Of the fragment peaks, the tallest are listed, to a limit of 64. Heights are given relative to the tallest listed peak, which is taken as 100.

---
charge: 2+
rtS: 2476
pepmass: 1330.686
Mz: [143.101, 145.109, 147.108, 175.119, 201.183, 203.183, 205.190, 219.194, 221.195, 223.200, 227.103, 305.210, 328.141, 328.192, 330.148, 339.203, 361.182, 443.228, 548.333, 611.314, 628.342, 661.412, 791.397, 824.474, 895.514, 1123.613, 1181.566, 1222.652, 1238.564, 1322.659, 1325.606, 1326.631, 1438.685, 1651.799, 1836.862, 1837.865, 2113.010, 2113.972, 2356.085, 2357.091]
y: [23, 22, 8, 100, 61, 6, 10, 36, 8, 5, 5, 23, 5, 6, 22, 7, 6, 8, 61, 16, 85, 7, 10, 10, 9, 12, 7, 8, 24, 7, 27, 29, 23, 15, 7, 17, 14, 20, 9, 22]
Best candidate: [iTRAQ8plex]-KDLYANNVLSGGTTMYPGIADR
Conf.: tentative
Also possible: K[iTRAQ8plex]DLYANNVLSGGTTMYPGIADR [tentative]
Peak assignments for the first candidate: 175.12 = y1, 361.18 = y3, 628.34 = y6, 791.40 = y7, 1181.57 = y11, 1238.56 = y12, 1325.61 = y13, 1438.69 = y14, 1651.80 = y16, 1836.86 = y18, 2113.01 = y20, 548.33 = b2, 661.41 = b3, 824.47 = b4, 895.51 = b5, 1123.61 = b7, 1222.65 = b8, 611.31 = y6-NH3, 305.21 = cleaved tag

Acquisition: The peptides result from digestion with trypsin. Tandem mass spectra were obtained on Q Exactive.